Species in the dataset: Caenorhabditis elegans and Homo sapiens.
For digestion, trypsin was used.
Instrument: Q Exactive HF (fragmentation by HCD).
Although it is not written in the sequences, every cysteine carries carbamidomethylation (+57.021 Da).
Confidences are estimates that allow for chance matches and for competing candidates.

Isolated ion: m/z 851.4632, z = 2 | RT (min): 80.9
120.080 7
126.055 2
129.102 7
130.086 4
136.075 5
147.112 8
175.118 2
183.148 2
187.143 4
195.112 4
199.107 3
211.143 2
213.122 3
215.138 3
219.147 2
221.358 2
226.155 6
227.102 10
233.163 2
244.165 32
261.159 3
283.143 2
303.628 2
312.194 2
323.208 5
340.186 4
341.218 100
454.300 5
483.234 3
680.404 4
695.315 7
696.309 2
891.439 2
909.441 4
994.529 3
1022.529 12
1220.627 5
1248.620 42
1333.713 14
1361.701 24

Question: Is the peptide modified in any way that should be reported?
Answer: No, none to report.

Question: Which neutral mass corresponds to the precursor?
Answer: Multiplying (m/z − 1.00728) by 2 gives a neutral mass of 1700.912 Da.

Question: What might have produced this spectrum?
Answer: YYRPDLTIPEIPPK
Assignment confidence: 99%

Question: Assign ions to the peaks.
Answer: 341.218 [y3], 1248.620 [b10], 244.165 [y2], 1361.701 [b11], 1333.713 [a11], 1022.529 [b8], 227.102 [PE internal], 147.112 [y1], 129.102 [y1-H2O], 695.315 [b5], 226.155 [y2-H2O], 454.300 [y4], 323.208 [y3-H2O], 1220.627 [a10], 136.075 [imm. Y], 909.441 [b7], 680.404 [y6], 187.143 [LT-CO internal], 195.112 [PP internal], 130.086 [y1-NH3], 340.186 [IPE internal], 199.107 [PE-CO internal], 215.138 [LT internal], 483.234 [b3], 994.529 [a8], 211.143 [IP internal], 891.439 [b7-H2O], 183.148 [IP-CO internal]

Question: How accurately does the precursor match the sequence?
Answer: Taking 851.4642 as the calculated m/z, the error equals -1.1 ppm.

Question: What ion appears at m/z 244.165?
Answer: Ion y2 is the peak at m/z 244.165: the last 2 residues (PK), charge 1+.